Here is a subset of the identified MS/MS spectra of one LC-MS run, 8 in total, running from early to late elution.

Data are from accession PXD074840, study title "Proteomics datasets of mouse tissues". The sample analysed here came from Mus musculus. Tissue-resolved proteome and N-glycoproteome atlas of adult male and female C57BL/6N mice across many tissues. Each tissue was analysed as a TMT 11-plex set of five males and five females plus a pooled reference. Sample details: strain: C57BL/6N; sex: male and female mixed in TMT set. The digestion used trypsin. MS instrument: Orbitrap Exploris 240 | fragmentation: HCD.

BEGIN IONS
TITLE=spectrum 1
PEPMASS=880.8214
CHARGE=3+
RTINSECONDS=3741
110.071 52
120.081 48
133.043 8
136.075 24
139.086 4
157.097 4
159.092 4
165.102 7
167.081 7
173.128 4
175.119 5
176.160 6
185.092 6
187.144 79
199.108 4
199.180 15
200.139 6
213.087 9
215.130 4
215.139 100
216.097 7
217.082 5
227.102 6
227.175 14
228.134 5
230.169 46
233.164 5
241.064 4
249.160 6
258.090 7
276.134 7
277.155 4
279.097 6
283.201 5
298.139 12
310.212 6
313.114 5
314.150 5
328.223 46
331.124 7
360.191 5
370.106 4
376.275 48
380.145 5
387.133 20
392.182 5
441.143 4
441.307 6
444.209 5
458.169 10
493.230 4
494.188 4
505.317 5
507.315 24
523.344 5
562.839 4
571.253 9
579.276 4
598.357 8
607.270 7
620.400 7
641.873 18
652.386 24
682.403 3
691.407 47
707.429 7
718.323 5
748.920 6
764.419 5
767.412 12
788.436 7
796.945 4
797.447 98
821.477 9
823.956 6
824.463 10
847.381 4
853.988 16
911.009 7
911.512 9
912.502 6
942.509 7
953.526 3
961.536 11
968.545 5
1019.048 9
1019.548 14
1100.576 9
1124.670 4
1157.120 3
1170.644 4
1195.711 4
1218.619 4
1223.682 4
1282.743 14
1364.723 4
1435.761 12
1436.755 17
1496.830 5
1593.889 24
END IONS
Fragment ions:
376.275,y1
505.317,y2
652.386,y3
767.412,y4
1124.670,y5
562.839,y5++
1195.711,y6
598.357,y6++
1282.743,y7
641.873,y7++
691.407,y8++
1496.830,y9
748.920,y9++
1593.889,y10
797.447,y10++
853.988,y11++
911.009,y12++
961.536,y13++
1019.048,y14++
1100.576,y15++
1157.120,y16++
215.139,b2
328.223,b3
441.307,b4
682.403,y8-H2O++
788.436,y10-H2O++
310.212,b3-H2O
187.144,a2
185.092,internal PD-CO
199.180,internal II-CO
200.139,internal NL-CO
213.087,internal PD
216.097,internal TN
217.082,internal DT
227.175,internal II
228.134,internal NL
249.160,internal LY-CO
277.155,internal LY
279.097,internal YD
313.114,internal DTN-H2O
331.124,internal DTN
380.145,internal YDT
392.182,internal LYD
444.209,internal DTNL
493.230,internal LYDT
494.188,internal YDTN
120.081,F immonium
136.075,Y immonium
230.169,tag ion
911.512,y12++ 13C
1019.548,y14++ 13C
Assignment: TIILYDTNLPDVSAK(+229.16)DFEK(+229.16)
ID confidence: 99%
Chemical formula: C115[13C]8H196N24[15N]2O37 | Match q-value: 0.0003

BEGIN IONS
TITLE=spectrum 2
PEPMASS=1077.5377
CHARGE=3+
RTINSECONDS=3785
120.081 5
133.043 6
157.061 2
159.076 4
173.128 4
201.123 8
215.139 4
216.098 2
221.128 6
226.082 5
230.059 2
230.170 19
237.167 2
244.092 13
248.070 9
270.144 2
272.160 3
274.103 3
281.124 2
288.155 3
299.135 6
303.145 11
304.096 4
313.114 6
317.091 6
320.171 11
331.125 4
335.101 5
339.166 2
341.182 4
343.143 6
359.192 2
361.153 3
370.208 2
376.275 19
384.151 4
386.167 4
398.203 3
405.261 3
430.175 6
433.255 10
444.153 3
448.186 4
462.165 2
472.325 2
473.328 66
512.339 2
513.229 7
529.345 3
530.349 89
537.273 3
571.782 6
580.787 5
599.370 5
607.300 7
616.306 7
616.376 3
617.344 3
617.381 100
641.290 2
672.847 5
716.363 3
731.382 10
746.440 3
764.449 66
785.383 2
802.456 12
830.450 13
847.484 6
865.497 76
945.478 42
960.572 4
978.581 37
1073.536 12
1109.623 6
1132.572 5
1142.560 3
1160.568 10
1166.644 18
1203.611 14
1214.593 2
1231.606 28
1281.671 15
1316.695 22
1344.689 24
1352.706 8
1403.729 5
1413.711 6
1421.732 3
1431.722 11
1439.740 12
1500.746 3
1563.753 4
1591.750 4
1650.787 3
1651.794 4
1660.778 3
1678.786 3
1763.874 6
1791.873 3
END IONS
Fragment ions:
376.275,y1
473.328,y2
237.167,y2++
530.349,y3
617.381,y4
764.449,y5
865.497,y6
978.581,y7
1109.623,y8
1166.644,y9
1281.671,y10
1352.706,y11
1439.740,y12
320.171,b2
433.255,b3
617.344,b5
731.382,b6
830.450,b7
945.478,b8
1073.536,b9
537.273,b9++
1160.568,b10
580.787,b10++
1231.606,b11
616.306,b11++
1344.689,b12
672.847,b12++
1431.722,b13
716.363,b13++
1591.750,b14
1678.786,b15
1791.873,b16
512.339,y3-H2O
599.370,y4-H2O
746.440,y5-H2O
847.484,y6-H2O
960.572,y7-H2O
1421.732,y12-H2O
303.145,b2-NH3
1142.560,b10-H2O
571.782,b10-H2O++
607.300,b11-H2O++
1413.711,b13-H2O
1660.778,b15-H2O
405.261,a3
802.456,a7
1132.572,a10
1203.611,a11
1316.695,a12
1403.729,a13
1563.753,a14
1650.787,a15
1763.874,a16
159.076,internal SA
173.128,internal LS-CO
201.123,internal LS
215.139,internal LT
216.098,internal QS
230.059,internal SC(+57.02)-H2O
244.092,internal DQ
248.070,internal SC(+57.02)
270.144,internal SLS-H2O
272.160,internal SAL
274.103,internal SAD
281.124,internal PSN-H2O
288.155,internal SLS
299.135,internal PSN
304.096,internal DGM
313.114,internal DQS-H2O
317.091,internal SC(+57.02)S-H2O
331.125,internal DQS
335.101,internal SC(+57.02)S
343.143,internal LSC(+57.02)-H2O
359.192,internal SALS
361.153,internal LSC(+57.02)
398.203,internal PSNV
448.186,internal LSC(+57.02)S
513.229,internal PSNVD
641.290,internal PSNVDQ
120.081,F immonium
133.043,C(cam) immonium
230.170,tag ion
1651.794,a15 13C
Assignment: YRLPSNVDQSALSC(+57.02)SLSADGMLTFSGPK(+229.16)
ID confidence: 99%
Chemical formula: C136[13C]4H225N36[15N]O46S2 | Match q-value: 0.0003

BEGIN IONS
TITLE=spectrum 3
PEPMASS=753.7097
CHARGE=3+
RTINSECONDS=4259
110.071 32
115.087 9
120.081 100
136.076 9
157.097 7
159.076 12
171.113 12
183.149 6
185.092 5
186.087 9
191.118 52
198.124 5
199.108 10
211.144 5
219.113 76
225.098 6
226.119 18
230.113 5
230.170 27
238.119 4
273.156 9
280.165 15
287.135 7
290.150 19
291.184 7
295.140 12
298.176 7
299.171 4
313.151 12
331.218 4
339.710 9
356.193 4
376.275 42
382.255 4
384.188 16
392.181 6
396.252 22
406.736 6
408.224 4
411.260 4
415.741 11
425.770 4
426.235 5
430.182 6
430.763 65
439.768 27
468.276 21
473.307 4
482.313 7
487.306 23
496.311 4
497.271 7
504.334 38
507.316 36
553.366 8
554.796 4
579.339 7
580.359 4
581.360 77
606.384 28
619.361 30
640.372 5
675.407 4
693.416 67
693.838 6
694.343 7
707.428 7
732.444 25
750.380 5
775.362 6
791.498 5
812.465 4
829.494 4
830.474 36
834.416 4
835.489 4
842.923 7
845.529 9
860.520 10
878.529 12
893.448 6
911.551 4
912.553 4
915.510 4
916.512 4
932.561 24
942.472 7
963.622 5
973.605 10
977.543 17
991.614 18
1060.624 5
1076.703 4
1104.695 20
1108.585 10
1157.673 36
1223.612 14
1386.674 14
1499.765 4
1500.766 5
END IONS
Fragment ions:
376.275,y1
507.316,y2
606.384,y3
693.416,y4
830.474,y5
415.741,y5++
977.543,y6
1108.585,y7
554.796,y7++
1223.612,y8
1386.674,y9
693.838,y9++
1499.765,y10
750.380,y10++
842.923,y12++
893.448,y13++
219.113,b2
290.150,b3
675.407,y4-H2O
812.465,y5-H2O
406.736,y5-H2O++
834.416,y12-NH3++
191.118,a2
157.097,internal SP-CO
159.076,internal AS
171.113,internal PT-CO
185.092,internal SP
186.087,internal GQ
199.108,internal PT
225.098,internal HS
230.113,internal AAS
287.135,internal TGQ
299.171,internal GQL
384.188,internal PTGQ
392.181,internal LYD
497.271,internal PTGQL
110.071,H immonium
120.081,F immonium
136.076,Y immonium
230.170,tag ion
694.343,y9++ 13C
1500.766,y10 13C
Assignment: FAASPTGQLYDMFHSVMK(+229.16)
ID confidence: 99%
Chemical formula: C100[13C]4H156N23[15N]O28S2 | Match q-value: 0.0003

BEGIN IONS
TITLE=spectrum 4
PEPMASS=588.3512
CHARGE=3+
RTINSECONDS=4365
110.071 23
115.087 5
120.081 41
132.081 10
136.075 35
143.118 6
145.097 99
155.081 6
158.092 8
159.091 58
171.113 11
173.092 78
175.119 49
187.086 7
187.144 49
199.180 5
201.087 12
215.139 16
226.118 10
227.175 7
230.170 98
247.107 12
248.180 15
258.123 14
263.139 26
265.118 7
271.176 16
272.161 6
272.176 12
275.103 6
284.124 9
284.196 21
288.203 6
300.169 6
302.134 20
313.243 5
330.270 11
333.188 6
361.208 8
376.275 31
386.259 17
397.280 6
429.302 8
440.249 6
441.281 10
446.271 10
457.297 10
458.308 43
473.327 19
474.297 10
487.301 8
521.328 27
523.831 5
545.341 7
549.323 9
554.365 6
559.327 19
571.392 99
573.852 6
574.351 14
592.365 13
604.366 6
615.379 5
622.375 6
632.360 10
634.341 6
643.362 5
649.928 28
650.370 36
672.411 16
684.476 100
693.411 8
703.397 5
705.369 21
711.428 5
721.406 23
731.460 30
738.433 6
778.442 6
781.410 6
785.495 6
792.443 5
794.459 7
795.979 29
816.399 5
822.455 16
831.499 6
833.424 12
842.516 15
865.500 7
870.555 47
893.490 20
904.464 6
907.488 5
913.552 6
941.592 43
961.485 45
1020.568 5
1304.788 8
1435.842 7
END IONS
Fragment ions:
175.119,y1
288.203,y2
458.308,y4
571.392,y5
684.476,y6
870.555,y7
941.592,y8
649.928,y9++
731.460,y10++
795.979,y11++
831.499,y12++
173.092,b2
302.134,b3
822.455,b5
893.490,b6
158.092,y1-NH3
271.176,y2-NH3
441.281,y4-NH3
554.365,y5-NH3
155.081,b2-H2O
284.124,b3-H2O
145.097,a2
794.459,a5
865.500,a6
143.118,internal LG-CO
171.113,internal LG
199.180,internal LL-CO
201.087,internal AE
227.175,internal LL
258.123,internal AW
272.176,internal WL-CO
284.196,internal LLG
300.169,internal WL
397.280,internal LLGL
429.302,internal K(+229.16)A
521.328,internal YK(+229.16)
592.365,internal YK(+229.16)A
615.379,internal K(+229.16)AW
632.360,internal EYK(+229.16)-H2O
650.370,internal EYK(+229.16)
721.406,internal AEYK(+229.16)
778.442,internal YK(+229.16)AW
136.075,Y immonium
159.091,W immonium
230.170,tag ion
Assignment: TAEYK(+229.16)AWLLGLLR
ID confidence: 99%
Chemical formula: C81[13C]4H136N19[15N]O20 | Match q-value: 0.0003

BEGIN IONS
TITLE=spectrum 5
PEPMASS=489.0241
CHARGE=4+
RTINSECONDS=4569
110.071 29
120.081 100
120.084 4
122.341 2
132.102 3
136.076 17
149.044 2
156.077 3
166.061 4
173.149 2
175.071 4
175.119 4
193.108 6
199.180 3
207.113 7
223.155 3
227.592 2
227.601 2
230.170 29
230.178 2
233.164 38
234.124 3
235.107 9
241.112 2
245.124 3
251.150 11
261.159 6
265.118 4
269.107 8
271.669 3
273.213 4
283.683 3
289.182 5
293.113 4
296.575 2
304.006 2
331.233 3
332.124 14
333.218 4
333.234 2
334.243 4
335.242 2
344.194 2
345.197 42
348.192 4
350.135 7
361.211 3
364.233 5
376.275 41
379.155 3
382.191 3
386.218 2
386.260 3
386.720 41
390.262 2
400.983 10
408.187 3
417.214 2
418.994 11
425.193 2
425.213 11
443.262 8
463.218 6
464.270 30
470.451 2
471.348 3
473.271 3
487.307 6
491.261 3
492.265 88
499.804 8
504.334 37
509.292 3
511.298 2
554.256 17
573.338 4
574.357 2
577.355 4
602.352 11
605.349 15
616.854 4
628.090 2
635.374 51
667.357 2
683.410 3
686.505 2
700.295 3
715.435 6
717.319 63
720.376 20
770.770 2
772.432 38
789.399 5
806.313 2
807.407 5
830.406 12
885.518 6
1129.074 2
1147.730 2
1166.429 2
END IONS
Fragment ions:
376.275,y1
504.334,y2
635.374,y3
772.432,y4
386.720,y4++
885.518,y5
443.262,y5++
499.804,y6++
573.338,y7++
616.854,y8++
345.197,b1
492.265,b2
605.349,b3
720.376,b4
807.407,b5
487.307,y2-NH3
789.399,b5-H2O
464.270,a2
577.355,a3
207.113,internal SF-CO
223.155,internal IH-CO
233.164,internal FI-CO
235.107,internal SF
241.112,internal HM-CO
251.150,internal IH
261.159,internal FI
269.107,internal HM
332.124,internal DSF-H2O
348.192,internal SFL
350.135,internal DSF
364.233,internal LIH
382.191,internal IHM
463.218,internal FIDS
511.298,internal FLIH
110.071,H immonium
120.081,F immonium
230.170,tag ion
Assignment: (+229.16)-DFIDSFLIHMQK(+229.16) picked at isotope +1
ID confidence: 99%
Chemical formula: C85[13C]8H144N18[15N]2O23S | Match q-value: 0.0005

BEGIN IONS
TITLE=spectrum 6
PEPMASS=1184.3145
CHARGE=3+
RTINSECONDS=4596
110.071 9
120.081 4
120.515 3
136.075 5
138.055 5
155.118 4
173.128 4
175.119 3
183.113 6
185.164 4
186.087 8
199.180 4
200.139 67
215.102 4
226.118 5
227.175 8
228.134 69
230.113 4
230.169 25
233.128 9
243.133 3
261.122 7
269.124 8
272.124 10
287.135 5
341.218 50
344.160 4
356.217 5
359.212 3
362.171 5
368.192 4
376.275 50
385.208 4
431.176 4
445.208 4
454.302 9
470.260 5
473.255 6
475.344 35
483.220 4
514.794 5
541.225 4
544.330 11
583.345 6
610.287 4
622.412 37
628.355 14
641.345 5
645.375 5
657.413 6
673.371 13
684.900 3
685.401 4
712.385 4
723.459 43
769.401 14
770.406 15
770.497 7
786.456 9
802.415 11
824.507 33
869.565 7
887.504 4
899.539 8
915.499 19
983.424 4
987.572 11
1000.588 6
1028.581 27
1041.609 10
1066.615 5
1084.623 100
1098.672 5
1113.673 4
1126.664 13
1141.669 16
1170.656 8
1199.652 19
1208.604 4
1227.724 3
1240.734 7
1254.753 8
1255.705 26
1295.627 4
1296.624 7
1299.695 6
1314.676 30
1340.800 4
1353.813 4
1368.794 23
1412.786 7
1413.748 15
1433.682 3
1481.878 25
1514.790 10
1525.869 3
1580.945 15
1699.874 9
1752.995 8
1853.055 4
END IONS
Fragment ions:
376.275,y1
475.344,y2
622.412,y3
723.459,y4
824.507,y5
987.572,y6
1084.623,y7
1199.652,y8
1314.676,y9
1413.748,y10
1514.790,y11
1699.874,y13
228.134,b2
341.218,b3
454.302,b4
583.345,b5
712.385,b6
769.401,b7
1126.664,b8
1255.705,b9
628.355,b9++
1368.794,b10
684.900,b10++
1481.878,b11
1580.945,b12
1752.995,b14
1066.615,y7-H2O
200.139,a2
1098.672,a8
1340.800,a10
186.087,internal GQ
199.180,internal II-CO
215.102,internal DV
227.175,internal II
230.113,internal QT
233.128,internal PY-CO
243.133,internal LE
261.122,internal PY
269.124,internal GQT-H2O
272.124,internal VGD
287.135,internal GQT
344.160,internal PYT-H2O
356.217,internal ILE
362.171,internal PYT
385.208,internal LVGD
431.176,internal TVDD
544.330,internal EGK(+229.16)
610.287,internal PYTTF
657.413,internal GK(+229.16)EI
673.371,internal EEGK(+229.16)
120.081,F immonium
136.075,Y immonium
230.169,tag ion
685.401,b10++ 13C
Assignment: NIILEEGK(+229.16)EILVGDVGQTVDDPYTTFVK(+229.16)
ID confidence: 99%
Chemical formula: C155[13C]8H262N34[15N]2O51 | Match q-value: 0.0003

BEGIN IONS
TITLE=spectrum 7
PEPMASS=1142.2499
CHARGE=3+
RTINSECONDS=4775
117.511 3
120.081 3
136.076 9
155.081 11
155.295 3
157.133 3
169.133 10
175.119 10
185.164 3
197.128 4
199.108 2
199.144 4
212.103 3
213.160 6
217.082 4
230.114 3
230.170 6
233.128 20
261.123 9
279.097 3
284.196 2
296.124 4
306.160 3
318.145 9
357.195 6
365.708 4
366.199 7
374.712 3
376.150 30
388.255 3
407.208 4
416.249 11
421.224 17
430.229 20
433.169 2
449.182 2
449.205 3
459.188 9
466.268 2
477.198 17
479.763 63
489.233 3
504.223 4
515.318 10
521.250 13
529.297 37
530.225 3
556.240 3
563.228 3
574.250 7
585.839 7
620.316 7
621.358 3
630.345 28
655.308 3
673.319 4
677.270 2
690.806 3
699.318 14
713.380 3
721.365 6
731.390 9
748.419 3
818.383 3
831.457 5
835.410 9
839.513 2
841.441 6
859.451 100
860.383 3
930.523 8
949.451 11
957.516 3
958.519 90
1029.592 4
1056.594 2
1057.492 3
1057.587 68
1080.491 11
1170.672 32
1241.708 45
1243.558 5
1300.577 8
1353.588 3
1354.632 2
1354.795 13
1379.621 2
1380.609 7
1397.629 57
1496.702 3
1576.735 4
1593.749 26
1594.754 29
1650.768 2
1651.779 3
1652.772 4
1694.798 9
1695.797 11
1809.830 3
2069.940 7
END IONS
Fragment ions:
175.119,y1
306.160,y2
407.208,y3
521.250,y4
620.316,y5
721.365,y6
835.410,y7
949.451,y8
1080.491,y9
1243.558,y10
1300.577,y11
1397.629,y12
699.318,y12++
1496.702,y13
1593.749,y14
1694.798,y15
1809.830,y16
2069.940,y18
416.249,b1
515.318,b2
630.345,b3
731.390,b4
859.451,b5
958.519,b6
1057.587,b7
1170.672,b8
1241.708,b9
1354.795,b10
504.223,y4-NH3
818.383,y7-NH3
1379.621,y12-H2O
1380.609,y12-NH3
690.806,y12-NH3++
1576.735,y14-NH3
713.380,b4-H2O
841.441,b5-H2O
388.255,a1
831.457,a5
930.523,a6
1029.592,a7
155.081,internal PG
169.133,internal PV-CO
185.164,internal VL-CO
197.128,internal PV
199.108,internal TP
199.144,internal VV
212.103,internal TQ-H2O
213.160,internal VL
217.082,internal DT
230.114,internal TQ
233.128,internal PY-CO
261.123,internal PY
279.097,internal YD
284.196,internal VLA
318.145,internal PGY
376.150,internal PYD
449.182,internal PGYM
477.198,internal PYDT
489.233,internal LPYD
563.228,internal PGYMN
574.250,internal PYDTP
673.319,internal PYDTPV
677.270,internal PGYMNN
136.076,Y immonium
230.170,tag ion
1594.754,y14 13C
1695.797,y15 13C
Assignment: (+229.16)-WVDTQVVLALPYDTPVPGYMNNTVNTMR picked at isotope +1
ID confidence: 99%
Chemical formula: C151[13C]4H240N37[15N]O45S2 | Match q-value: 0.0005

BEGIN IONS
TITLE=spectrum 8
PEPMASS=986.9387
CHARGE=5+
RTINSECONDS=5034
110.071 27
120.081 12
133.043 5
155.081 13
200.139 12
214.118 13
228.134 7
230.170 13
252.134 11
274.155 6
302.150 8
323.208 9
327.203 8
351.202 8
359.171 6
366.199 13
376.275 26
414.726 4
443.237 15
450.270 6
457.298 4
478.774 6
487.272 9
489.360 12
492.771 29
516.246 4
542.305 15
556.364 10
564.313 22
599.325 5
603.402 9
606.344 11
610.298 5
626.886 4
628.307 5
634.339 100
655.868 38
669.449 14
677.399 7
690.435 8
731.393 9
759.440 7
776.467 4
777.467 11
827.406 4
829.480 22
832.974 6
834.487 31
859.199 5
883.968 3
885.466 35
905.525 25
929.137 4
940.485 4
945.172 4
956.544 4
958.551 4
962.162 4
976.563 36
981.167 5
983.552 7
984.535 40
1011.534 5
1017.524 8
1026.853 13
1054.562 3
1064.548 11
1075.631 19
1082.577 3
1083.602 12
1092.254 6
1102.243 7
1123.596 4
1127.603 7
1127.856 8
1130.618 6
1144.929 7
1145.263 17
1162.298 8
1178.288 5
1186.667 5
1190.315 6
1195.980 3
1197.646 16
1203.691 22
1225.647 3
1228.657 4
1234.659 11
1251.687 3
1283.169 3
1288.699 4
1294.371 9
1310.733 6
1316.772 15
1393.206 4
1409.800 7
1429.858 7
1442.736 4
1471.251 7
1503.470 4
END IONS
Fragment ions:
376.275,y1
489.360,y2
626.886,y6++
1054.562,y20+++
1092.254,y21+++
1162.298,y23+++
1195.980,y24+++
457.298,b2
556.364,b3
669.449,b4
829.480,b5
983.552,b7
1130.618,b8
120.081,F immonium
133.043,C(cam) immonium
230.170,tag ion
Assignment: (+229.16)-LNVIC(+57.02)PGFVDTPILESIEK(+229.16)EENMGQYIEYK(+229.16)DQIK(+229.16) picked at isotope +1
ID confidence: 85%
Lower-ranked matches: another sequence or form (prob. 15%)
Chemical formula: C211[13C]16H362N46[15N]4O66S2 | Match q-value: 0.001